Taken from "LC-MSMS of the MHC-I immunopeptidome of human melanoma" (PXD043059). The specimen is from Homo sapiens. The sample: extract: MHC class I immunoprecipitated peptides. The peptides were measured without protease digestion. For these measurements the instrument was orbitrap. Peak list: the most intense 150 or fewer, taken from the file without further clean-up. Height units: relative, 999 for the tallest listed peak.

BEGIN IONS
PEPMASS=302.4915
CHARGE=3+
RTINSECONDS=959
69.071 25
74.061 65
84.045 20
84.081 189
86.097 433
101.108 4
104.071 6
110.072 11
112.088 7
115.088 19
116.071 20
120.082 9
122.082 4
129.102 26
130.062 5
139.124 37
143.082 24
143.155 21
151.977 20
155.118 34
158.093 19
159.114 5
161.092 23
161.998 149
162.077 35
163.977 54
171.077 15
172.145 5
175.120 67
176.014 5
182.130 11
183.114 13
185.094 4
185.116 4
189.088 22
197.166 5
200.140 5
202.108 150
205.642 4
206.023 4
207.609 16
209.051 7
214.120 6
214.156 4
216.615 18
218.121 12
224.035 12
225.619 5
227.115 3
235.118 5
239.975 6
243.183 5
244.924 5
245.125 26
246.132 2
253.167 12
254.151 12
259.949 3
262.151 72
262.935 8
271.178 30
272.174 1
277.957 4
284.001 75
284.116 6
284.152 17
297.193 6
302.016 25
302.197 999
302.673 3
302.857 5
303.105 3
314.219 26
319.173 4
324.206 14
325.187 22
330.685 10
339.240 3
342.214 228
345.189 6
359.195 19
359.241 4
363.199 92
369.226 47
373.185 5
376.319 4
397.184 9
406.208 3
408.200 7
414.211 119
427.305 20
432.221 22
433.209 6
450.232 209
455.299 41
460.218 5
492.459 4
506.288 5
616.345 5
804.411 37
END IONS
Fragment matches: 175.120 y1 +R, 272.174 y2 +P, 369.226 y3 +P, 185.116 y3++, 506.288 y4 +H, 330.685 y6++ +GP, 359.195 y7++ +G, 804.411 y8 +S, 189.088 b2 +TS, 158.093 y1-NH3, 171.077 b2-H2O, 74.061 a1, 161.092 a2, 110.072 imm H, 112.088 imm R-NH3
Candidate: TSGGPHPPR [0.90]
Calculated monoisotopic mass: 904.4515 Da
Explained intensity: 9%
Bond coverage: 7 of 8
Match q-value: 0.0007
Taxon: Homo sapiens
Residues whose order the peaks leave open: G4-P5
Further peaks fit a co-eluting peptide: KAAAISTSR (3+, m/z 302.18): 200.140 b2, 262.151 y2, 271.178 b3, 342.214 b4, 363.199 y3, 450.232 y4, 455.299 b5